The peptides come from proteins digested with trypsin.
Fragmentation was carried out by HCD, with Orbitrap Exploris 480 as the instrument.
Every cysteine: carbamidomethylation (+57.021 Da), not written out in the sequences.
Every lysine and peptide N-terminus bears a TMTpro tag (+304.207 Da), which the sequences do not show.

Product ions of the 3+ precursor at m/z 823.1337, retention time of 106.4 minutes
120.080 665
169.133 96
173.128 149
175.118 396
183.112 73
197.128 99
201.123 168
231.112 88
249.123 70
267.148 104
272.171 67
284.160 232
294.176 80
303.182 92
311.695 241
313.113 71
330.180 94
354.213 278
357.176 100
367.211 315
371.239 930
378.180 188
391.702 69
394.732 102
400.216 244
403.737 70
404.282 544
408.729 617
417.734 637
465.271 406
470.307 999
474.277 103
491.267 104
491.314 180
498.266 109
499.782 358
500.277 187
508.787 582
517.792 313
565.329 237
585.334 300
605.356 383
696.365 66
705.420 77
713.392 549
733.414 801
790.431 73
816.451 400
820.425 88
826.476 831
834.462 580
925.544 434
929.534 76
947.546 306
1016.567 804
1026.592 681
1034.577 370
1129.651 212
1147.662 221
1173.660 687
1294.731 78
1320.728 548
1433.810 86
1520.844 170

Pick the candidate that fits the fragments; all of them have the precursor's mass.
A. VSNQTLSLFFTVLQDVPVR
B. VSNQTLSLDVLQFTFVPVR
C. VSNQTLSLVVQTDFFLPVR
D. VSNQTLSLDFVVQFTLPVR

VSNQTLSLFFTVLQDVPVR, option A. Per candidate, the matched b and y ions number 21 for A, 14 for B, 13 for C and 13 for D.

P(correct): 99%
Labelled peaks: 120.080 immonium F, 169.133 internal-VP-CO, 173.128 internal-LS-CO, 175.118 y1, 183.112 internal-LS-H2O, 197.128 internal-VP, 201.123 internal-LS, 231.112 internal-FT-H2O, 249.123 internal-FT, 354.213 y3-NH3, 357.176 internal-LQD, 371.239 y3, 404.282 b1, 470.307 y4, 491.314 b2, 585.334 y5, 605.356 b3, 696.365 y6-NH3, 705.420 a4, 713.392 y6, 733.414 b4, 816.451 b5-H2O, 826.476 y7, 834.462 b5, 925.544 y8, 929.534 b6-H2O, 947.546 b6, 1016.567 b7-H2O, 1026.592 y9, 1034.577 b7, 1129.651 b8-H2O, 1147.662 b8, 1173.660 y10, 1294.731 b9, 1320.728 y11, 1433.810 y12, 1520.844 y13